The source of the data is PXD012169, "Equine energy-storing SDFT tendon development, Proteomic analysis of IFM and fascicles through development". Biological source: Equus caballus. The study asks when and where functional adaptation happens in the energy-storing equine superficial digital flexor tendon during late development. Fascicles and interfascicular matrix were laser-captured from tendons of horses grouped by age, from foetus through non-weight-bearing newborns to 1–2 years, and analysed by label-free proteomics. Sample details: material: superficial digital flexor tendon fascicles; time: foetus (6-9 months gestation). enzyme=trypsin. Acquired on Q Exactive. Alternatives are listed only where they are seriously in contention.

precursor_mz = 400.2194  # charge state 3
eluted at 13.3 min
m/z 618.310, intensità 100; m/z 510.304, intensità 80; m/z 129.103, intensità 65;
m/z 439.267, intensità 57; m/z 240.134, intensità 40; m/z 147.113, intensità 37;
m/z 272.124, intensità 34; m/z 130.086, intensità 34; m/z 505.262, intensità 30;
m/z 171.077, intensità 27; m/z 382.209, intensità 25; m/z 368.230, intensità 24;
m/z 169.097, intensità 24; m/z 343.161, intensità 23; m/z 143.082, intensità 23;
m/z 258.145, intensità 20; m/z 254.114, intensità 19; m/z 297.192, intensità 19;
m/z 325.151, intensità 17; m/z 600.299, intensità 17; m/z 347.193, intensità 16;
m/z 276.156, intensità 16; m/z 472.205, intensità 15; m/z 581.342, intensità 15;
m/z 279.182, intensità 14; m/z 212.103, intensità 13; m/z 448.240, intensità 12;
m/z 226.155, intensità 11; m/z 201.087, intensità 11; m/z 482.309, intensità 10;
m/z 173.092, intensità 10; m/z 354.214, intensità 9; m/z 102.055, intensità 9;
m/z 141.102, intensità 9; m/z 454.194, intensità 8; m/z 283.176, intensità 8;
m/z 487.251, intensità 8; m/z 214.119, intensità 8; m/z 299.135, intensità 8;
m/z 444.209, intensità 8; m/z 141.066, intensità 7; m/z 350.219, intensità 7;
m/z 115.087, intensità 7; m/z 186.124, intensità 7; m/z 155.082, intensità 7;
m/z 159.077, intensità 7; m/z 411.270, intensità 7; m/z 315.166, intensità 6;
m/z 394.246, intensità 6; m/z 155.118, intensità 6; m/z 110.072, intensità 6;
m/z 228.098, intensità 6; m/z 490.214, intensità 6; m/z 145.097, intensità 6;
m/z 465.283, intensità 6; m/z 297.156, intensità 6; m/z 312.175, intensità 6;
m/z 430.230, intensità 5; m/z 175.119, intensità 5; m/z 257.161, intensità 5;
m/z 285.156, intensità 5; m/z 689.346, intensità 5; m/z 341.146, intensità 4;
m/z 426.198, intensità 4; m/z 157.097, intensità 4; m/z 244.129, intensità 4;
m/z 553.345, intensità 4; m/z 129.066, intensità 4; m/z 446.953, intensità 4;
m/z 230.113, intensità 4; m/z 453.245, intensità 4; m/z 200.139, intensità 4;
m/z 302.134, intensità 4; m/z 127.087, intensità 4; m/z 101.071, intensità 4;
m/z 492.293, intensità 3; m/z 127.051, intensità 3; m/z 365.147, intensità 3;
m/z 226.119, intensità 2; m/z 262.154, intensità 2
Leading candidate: KPAAAAAP(+15.99)GTAEK
Assignment confidence: good
Formula: C51H87N15O18; Theoretical neutral mass: 1197.6354 Da; Intensity explained: 85%; Cleavages seen: 11 of 12; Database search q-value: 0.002; Order not fixed by the main ion series: K1-P2
Marked peaks: 102.055 (immonium E); 115.087 (internal AA-CO); 129.103 (y1-H2O); 130.086 (y1-NH3); 141.066 (internal GT-H2O); 141.102 (internal PA-CO); 143.082 (internal AA); 145.097 (internal TA-CO); 147.113 (y1); 155.082 (internal TA-H2O); 159.077 (internal GT); 169.097 (internal PA); 171.077 (internal P(+15.99)G); 173.092 (internal TA); 201.087 (internal AE); 212.103 (internal GTA-H2O); 214.119 (internal AAA); 226.155 (b2); 230.113 (internal GTA); 240.134 (internal PAA); 244.129 (y5-H2O²⁺); 254.114 (internal P(+15.99)GT-H2O); 258.145 (y2-H2O); 272.124 (internal P(+15.99)GT); 276.156 (y2); 279.182 (b3-H2O); 285.156 (internal AAAA); 297.192 (b3); 302.134 (internal TAE); 343.161 (internal AP(+15.99)GT); 347.193 (y3); 350.219 (b4-H2O); 368.230 (b4); 382.209 (internal PAAAA); 411.270 (a5); 430.230 (y4-H2O); 439.267 (b5); 448.240 (y4); 453.245 (b11-H2O²⁺); 472.205 (internal P(+15.99)GTAE); 482.309 (a6); 487.251 (y11²⁺); 492.293 (b6-H2O); 505.262 (y5); 510.304 (b6); 553.345 (a7); 581.342 (b7); 600.299 (y6-H2O); 618.310 (y6); 689.346 (y7)